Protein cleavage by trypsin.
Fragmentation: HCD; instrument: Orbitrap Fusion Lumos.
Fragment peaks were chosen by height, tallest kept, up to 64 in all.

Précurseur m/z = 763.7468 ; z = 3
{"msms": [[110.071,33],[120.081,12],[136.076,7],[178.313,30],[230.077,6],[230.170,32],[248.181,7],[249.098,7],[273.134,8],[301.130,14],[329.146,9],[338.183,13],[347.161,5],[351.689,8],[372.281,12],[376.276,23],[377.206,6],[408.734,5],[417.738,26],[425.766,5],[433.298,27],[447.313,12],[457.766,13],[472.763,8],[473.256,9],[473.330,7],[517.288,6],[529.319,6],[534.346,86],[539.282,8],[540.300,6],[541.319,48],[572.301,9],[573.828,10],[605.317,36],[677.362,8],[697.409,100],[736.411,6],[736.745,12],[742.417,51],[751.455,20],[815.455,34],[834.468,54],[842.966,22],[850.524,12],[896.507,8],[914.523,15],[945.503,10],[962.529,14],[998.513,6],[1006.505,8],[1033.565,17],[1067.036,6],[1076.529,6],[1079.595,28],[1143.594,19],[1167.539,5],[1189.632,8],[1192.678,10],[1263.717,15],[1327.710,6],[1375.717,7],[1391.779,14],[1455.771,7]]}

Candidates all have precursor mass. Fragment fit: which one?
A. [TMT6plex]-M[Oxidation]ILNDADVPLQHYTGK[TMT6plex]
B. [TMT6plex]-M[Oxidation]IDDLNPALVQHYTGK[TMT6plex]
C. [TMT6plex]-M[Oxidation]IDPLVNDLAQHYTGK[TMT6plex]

C
Matched b and y ion counts: 10 for A, 12 for B and 19 for C.

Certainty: firm
Annotated peaks: {"H immonium": 110.071, "Y immonium": 136.076, "internal ND": 230.077, "cleaved tag": 230.170, "internal HY-CO": 273.134, "internal HY": 301.130, "internal VND": 329.146, "y1": 376.276, "b1": 377.206, "y5-H2O^2": 408.734, "y5^2": 417.738, "y2": 433.298, "y6-H2O^2": 472.763, "y6-NH3^2": 473.256, "y7^2": 517.288, "y3": 534.346, "internal PLVND": 539.282, "b3-CH4SO": 541.319, "y8^2": 573.828, "b3": 605.317, "y4": 697.409, "prec-CH4SO^3": 742.417, "b5-CH4SO": 751.455, "b5": 815.455, "y5": 834.468, "y13^2": 842.966, "b6-CH4SO": 850.524, "b6-H2O": 896.507, "b6": 914.523, "y6-NH3": 945.503, "y6": 962.529, "y7": 1033.565, "b8-CH4SO": 1079.595, "b8": 1143.594, "b9-CH4SO": 1192.678, "b10-CH4SO": 1263.717, "b10": 1327.710, "y10": 1375.717, "b11-CH4SO": 1391.779, "b11": 1455.771}